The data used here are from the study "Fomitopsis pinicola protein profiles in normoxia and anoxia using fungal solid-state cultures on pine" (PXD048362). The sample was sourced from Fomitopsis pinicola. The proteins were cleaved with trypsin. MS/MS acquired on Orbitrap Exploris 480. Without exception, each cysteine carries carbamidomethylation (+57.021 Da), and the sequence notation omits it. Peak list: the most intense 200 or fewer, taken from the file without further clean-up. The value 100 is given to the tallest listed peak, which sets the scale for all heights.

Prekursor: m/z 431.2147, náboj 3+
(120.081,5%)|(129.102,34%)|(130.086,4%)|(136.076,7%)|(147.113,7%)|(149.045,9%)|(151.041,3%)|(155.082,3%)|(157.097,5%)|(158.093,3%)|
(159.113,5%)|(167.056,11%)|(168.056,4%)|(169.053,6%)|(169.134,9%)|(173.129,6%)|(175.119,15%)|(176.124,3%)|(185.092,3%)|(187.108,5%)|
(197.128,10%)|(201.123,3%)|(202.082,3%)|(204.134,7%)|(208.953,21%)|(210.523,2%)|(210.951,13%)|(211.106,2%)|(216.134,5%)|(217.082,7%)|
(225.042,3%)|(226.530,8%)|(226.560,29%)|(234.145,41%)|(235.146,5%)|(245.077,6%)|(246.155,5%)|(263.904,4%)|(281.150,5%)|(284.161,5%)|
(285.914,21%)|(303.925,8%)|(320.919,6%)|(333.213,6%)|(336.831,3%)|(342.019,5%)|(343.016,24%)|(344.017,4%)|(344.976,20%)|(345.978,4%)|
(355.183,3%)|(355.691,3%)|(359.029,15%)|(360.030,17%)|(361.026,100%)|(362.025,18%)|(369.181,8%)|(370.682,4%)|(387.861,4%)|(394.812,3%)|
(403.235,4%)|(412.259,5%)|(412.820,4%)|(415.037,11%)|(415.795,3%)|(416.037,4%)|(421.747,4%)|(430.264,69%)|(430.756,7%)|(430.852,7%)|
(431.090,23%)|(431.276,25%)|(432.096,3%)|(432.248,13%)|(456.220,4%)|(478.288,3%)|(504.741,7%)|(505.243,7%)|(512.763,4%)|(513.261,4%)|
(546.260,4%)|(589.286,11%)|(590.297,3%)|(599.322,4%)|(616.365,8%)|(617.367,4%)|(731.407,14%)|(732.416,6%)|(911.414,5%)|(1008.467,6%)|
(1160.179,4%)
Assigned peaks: y1 (147.113), y2 (204.134), y4 (456.220), y7²⁺ (355.183), y9 (911.414), y10 (1008.467), y10²⁺ (504.741), y10³⁺ (336.831), y11³⁺ (369.181), b2 (187.108), b3 (284.161), y1-H2O (129.102), y1-NH3 (130.086), a2 (159.113), y10²⁺ isotope (505.243)
Proposed peptide: VSPPSDGPVHDGK
Confidence in the match: probable, 90%
Runners-up: none in contention
Modified residues: none; Explained intensity: 12%; Cleavages seen: 7 of 12; Protein: Peptidase M1 leukotriene A4 hydrolase/aminopeptidase C-terminal domain-containing protein (FOMPIDRAFT_1163900, S8FMY8); Observed mass: 1290.622 Da; Order taken from the database: V1-S2, S5-D6, G7-V9, H10-D11